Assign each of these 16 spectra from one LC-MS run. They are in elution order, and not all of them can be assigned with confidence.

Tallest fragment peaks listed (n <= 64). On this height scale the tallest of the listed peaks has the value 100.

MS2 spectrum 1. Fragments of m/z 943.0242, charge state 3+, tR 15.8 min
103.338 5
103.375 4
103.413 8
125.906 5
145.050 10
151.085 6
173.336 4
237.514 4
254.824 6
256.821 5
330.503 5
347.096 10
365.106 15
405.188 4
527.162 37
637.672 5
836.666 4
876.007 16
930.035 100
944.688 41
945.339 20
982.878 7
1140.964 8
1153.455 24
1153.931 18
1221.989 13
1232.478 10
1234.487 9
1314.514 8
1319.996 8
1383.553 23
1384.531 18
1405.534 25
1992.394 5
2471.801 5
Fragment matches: -
Peptide: no confident match

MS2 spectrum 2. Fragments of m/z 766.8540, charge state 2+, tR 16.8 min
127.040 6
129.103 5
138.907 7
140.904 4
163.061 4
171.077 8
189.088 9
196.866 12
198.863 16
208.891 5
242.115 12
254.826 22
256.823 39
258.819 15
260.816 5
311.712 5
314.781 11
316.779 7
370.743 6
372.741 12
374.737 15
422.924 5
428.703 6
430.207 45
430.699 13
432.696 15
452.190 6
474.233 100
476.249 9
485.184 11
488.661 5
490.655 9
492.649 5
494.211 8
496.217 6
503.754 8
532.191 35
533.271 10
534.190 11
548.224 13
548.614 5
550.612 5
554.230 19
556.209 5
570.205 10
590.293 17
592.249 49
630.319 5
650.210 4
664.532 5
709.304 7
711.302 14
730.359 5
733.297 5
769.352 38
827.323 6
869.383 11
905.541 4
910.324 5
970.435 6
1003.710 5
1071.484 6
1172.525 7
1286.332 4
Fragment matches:
- 869.383: y9
- 970.435: y10
- 1071.484: y11
- 1172.525: y12
- 189.088: b2
- 129.103: y1-H2O
- 171.077: b2-H2O
- 242.115: b3-H2O
Peptide: STATTTTSSSSSSEAK [0.90]
Chemical formula: C58H101N17O31
Monoisotopic mass: 1531.6849 Da

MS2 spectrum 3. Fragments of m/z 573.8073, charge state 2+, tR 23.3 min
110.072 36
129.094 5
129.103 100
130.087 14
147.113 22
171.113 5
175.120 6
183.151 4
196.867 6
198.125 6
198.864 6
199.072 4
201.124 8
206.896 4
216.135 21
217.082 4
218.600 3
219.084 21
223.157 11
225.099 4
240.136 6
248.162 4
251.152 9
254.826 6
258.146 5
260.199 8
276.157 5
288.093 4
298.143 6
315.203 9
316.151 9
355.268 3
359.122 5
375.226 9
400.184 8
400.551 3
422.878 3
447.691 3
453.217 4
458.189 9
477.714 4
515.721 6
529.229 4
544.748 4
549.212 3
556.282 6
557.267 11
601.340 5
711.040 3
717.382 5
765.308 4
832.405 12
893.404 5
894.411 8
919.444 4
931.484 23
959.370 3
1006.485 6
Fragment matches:
- 147.113: y1
- 276.157: y2
- 375.226: y3
- 717.382: y6
- 832.405: y7
- 931.484: y8
- 216.135: b2
- 315.203: b3
- 129.103: y1-H2O
- 130.087: y1-NH3
- 258.146: y2-H2O
- 198.125: b2-H2O
- 359.122: int(DDQ)
- 458.189: int(VDDQ)
Peptide: SKVDDQVVEK [0.95]
Chemical formula: C48H83N13O19
Monoisotopic mass: 1145.5928 Da

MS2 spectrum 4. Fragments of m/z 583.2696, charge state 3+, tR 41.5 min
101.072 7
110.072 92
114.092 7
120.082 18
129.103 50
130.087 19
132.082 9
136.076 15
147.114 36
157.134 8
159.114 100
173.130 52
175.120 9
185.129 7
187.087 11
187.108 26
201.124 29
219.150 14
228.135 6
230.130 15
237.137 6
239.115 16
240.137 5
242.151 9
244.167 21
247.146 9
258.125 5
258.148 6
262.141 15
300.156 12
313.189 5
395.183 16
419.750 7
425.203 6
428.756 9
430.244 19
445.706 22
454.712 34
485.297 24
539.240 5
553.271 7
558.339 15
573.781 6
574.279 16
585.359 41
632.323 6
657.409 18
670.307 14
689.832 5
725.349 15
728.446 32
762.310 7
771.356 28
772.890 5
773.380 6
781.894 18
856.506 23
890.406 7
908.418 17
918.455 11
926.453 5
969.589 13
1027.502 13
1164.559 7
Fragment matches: -
Peptide: not identified

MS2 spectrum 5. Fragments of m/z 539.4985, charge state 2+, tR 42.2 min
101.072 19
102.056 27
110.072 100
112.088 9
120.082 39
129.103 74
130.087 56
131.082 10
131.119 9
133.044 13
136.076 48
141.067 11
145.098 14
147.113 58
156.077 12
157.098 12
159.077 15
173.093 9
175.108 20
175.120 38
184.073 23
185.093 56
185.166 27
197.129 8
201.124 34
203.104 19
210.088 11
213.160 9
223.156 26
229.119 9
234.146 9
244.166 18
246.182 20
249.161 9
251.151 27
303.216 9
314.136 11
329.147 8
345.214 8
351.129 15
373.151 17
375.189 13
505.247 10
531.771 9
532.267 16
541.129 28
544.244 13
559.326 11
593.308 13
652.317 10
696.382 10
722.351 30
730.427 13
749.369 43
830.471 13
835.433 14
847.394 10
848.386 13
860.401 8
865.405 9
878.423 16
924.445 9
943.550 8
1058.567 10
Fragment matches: -
Peptide: unknown

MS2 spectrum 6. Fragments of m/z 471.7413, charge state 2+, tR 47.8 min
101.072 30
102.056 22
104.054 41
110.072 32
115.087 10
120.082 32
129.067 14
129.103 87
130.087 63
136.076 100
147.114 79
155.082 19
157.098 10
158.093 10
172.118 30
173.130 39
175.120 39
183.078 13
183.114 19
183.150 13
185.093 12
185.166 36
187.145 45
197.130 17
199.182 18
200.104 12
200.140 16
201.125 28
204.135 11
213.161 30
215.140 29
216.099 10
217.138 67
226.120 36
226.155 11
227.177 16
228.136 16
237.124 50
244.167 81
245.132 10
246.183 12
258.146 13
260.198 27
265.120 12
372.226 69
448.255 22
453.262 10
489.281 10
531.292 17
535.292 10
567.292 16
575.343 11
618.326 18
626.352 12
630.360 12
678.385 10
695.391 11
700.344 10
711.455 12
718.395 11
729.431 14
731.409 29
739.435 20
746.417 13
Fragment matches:
- 147.114: y1
- 372.226: y3
- 535.292: y4
- 245.132: b2
- 129.103: y1-H2O
- 130.087: y1-NH3
- 258.146: y2-NH3
- 217.138: a2
- 101.072: imm(Q)
- 104.054: imm(M)
- 136.076: imm(Y)
Peptide: MLYYPQK [0.50]; or none of these [0.50]

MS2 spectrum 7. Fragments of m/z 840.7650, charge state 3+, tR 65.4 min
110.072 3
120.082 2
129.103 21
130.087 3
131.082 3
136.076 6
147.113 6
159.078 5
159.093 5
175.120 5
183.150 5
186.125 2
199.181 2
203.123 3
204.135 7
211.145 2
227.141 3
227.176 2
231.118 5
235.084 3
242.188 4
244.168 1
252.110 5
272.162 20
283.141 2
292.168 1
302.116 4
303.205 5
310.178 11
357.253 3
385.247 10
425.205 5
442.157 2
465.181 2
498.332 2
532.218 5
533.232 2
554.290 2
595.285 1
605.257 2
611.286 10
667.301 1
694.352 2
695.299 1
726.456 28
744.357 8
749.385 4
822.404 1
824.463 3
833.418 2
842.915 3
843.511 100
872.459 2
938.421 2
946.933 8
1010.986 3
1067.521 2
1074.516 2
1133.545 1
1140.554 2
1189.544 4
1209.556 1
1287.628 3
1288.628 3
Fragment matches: -
Peptide: none found

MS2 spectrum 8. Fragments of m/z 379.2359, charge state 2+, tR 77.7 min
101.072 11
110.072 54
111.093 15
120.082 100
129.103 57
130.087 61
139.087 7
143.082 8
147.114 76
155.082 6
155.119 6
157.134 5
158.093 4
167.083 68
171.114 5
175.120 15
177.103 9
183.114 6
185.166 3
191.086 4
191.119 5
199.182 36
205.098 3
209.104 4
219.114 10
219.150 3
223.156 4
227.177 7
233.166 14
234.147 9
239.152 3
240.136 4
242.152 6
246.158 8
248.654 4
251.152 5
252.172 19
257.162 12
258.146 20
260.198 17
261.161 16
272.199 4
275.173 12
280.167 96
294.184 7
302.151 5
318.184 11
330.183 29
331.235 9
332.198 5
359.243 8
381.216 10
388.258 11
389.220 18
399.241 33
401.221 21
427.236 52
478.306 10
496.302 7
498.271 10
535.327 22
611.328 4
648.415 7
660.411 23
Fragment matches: -
Peptide: unknown

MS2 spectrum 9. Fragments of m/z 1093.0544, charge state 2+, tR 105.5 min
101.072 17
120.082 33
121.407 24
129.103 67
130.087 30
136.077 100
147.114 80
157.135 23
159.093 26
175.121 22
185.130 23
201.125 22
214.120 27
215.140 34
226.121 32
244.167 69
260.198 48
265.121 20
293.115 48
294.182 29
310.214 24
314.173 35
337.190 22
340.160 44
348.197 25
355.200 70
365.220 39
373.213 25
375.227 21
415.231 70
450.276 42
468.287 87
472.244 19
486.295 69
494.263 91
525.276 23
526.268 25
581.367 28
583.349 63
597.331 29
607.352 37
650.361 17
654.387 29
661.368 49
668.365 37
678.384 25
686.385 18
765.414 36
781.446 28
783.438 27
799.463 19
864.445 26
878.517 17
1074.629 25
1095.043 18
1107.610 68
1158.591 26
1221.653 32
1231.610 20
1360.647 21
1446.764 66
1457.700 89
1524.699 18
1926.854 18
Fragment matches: -
Peptide: not identified
Several fragments fit a peptide of similar m/z: ALYEFNPQNPQVEAPLEPK [z=2] - y1 147.114, b2 185.130, y2 244.167, y4 486.295, y5 583.349, y10 1107.610, y11 1221.653, y13 1446.764

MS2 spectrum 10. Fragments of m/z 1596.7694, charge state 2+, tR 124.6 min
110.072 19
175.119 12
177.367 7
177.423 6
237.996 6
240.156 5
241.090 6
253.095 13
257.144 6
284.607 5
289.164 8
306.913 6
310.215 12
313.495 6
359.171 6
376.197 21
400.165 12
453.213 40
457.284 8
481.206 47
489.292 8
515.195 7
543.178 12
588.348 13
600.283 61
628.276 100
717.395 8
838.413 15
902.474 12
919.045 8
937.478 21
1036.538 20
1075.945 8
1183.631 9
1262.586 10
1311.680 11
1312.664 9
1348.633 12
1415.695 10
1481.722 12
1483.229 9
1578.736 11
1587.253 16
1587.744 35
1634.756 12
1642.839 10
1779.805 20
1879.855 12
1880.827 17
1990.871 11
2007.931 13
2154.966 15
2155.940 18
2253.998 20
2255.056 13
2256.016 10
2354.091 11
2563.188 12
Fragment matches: -
Peptide: no confident match

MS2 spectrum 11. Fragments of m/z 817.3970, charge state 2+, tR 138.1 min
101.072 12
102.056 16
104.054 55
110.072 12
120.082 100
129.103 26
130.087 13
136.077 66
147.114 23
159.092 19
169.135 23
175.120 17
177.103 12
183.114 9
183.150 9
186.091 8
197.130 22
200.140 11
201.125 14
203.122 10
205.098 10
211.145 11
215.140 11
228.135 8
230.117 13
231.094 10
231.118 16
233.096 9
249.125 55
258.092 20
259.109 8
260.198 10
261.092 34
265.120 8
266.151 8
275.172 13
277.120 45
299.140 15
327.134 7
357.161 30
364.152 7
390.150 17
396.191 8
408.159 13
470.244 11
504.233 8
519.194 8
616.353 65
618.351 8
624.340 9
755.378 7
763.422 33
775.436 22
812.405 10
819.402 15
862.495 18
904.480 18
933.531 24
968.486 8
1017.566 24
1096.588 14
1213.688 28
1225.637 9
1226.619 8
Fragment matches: -
Peptide: no reliable match

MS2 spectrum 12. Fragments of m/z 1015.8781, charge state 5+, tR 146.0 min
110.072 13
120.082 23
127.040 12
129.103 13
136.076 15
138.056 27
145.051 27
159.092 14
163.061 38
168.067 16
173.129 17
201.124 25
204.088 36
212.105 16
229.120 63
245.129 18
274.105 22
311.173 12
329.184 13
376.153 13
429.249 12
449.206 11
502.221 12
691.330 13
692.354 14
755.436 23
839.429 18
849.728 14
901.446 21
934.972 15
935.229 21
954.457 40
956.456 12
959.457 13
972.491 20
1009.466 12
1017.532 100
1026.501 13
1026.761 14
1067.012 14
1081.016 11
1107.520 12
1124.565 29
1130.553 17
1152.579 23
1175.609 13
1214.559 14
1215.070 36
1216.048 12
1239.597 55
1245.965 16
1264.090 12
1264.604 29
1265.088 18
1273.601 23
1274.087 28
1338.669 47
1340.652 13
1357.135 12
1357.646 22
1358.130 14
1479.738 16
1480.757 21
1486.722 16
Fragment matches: -
Peptide: no confident match
Several fragments fit a peptide of similar m/z: VEIDSFVDGIDFSETLSR [z=2] - b2 229.120, b6 691.330, y6 692.354, y7 839.429, y8 954.457, y10 1124.565

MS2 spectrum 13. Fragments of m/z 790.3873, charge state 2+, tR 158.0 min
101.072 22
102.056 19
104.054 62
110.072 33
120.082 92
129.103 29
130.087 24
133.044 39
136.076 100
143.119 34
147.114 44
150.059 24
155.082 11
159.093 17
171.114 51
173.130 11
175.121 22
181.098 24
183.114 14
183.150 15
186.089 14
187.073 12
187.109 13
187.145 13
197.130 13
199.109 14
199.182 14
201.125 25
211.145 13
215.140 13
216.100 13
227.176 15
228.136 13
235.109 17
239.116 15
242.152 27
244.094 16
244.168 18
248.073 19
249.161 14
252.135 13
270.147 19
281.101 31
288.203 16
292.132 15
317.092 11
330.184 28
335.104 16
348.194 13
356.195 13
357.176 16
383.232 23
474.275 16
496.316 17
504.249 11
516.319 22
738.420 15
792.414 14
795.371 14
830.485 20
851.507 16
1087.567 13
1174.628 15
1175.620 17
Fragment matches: -
Peptide: none found

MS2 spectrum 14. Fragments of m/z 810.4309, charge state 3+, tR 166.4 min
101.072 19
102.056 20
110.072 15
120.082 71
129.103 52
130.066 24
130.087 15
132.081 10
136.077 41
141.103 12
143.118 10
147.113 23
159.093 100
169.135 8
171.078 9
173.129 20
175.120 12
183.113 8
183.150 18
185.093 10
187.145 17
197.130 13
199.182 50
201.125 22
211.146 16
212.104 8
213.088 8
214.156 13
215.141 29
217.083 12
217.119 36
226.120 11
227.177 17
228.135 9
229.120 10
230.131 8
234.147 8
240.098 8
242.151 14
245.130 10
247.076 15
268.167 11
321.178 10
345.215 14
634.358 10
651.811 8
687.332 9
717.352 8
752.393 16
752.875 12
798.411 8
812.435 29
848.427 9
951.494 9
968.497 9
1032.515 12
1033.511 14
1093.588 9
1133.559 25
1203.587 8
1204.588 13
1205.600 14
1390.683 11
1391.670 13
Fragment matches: -
Peptide: no reliable match

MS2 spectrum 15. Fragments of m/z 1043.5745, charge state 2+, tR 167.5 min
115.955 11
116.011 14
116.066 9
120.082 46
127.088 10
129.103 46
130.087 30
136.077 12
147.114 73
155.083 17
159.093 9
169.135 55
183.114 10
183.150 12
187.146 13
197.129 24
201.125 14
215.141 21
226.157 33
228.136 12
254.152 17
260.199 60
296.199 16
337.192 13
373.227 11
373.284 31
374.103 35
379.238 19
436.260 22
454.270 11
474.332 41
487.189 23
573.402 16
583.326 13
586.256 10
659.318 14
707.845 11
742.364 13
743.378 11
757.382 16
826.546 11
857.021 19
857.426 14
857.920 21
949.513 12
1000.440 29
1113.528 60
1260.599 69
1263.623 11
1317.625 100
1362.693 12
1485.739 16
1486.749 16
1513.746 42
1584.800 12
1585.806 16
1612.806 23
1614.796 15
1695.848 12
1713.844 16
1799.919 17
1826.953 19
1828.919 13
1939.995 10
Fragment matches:
- 147.114: y1
- 260.199: y2
- 215.141: b2
- 1826.953: b16
- 129.103: y1-H2O
- 130.087: y1-NH3
- 197.129: b2-H2O
- 296.199: b3-H2O
- 187.146: a2
Peptide: TLVDQEVTVELKNDIEIK [0.35]; or TLVDQEVTVELKNDEIIK [0.05]; or none of these [0.60]
The peaks leave doubt about the order of one residue pair.

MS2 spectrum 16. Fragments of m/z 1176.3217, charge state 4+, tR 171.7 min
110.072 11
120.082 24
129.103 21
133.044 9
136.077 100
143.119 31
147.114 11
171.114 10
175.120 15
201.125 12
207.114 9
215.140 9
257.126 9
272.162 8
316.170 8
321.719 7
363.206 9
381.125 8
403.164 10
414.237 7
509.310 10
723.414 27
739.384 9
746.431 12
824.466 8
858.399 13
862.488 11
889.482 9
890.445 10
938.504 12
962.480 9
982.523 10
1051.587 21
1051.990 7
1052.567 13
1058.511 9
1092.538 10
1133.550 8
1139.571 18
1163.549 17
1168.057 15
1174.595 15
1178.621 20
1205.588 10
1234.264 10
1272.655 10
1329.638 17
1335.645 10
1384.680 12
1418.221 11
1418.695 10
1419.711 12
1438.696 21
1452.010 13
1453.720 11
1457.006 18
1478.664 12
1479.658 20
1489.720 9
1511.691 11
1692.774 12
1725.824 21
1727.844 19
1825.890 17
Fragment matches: -
Peptide: not identified

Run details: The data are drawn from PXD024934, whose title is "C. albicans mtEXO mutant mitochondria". The sample was prepared from Candida albicans. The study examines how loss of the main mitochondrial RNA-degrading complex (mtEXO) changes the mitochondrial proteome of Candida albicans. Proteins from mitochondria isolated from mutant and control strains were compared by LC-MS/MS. Recorded for this sample: material: isolated mitochondria; extract: FASP trypsin digest. The protease used was trypsin. MS instrument: LTQ Orbitrap Elite | fragmentation: HCD.